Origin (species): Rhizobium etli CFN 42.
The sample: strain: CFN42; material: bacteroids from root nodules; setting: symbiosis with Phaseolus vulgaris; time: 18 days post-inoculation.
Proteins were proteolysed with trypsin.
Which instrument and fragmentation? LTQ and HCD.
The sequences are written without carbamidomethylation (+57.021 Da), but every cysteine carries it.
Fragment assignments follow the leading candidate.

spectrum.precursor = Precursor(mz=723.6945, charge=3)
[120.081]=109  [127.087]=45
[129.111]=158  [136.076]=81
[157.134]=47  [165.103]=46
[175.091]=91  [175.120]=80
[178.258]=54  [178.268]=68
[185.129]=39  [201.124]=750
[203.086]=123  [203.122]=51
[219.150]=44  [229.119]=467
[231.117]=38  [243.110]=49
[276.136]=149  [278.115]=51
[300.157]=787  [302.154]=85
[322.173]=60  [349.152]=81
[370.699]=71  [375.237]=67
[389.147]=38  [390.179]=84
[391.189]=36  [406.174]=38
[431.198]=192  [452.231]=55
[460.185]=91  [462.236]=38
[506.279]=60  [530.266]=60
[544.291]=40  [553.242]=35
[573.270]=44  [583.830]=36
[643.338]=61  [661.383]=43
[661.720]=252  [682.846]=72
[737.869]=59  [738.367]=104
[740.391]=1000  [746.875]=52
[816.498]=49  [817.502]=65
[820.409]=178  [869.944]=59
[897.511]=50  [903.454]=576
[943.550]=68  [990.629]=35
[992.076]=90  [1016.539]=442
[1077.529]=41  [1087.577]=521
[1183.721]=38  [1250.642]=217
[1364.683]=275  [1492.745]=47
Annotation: {"175.120": "y1 +R", "375.237": "y3 +TV", "506.279": "y4 +M", "643.338": "y5 +H", "322.173": "y5++", "740.391": "y6 +P", "370.699": "y6++", "903.454": "y7 +Y", "452.231": "y7++", "1016.539": "y8 +L", "1087.577": "y9 +A", "544.291": "y9++", "1250.642": "y10 +Y", "1364.683": "y11 +N", "682.846": "y11++", "1492.745": "y12 +Q", "746.875": "y12++", "820.409": "y13++ +F", "869.944": "y14++ +V", "229.119": "b2 +DI", "300.157": "b3 +A", "431.198": "b4 +M", "530.266": "b5 +V", "737.869": "y12-H2O++", "738.367": "y12-NH3++", "201.124": "a2", "157.134": "internal IA-CO", "175.091": "internal AM-CO", "185.129": "internal IA", "203.086": "internal AM", "203.122": "internal MV-CO", "231.117": "internal MV", "243.110": "internal QN", "276.136": "internal FQ", "278.115": "internal NY", "302.154": "internal AMV", "349.152": "internal NYA", "390.179": "internal FQN", "406.174": "internal QNY", "462.236": "internal NYAL", "553.242": "internal FQNY", "120.081": "immonium F", "136.076": "immonium Y"}
Sequence: DIAMVFQNYALYPHMTVR
Confidence: almost certain, 99%
Modifications: none; Formula: C99H149N25O26S2; Mass error: +3.2 ppm; Intensity explained: 84%; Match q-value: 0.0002; Source protein: sn-glycerol-3-phosphate import ATP-binding protein UgpC 3 (ugpC3, Q2K1C8); Species: Rhizobium etli; Measured neutral mass: 2168.062 Da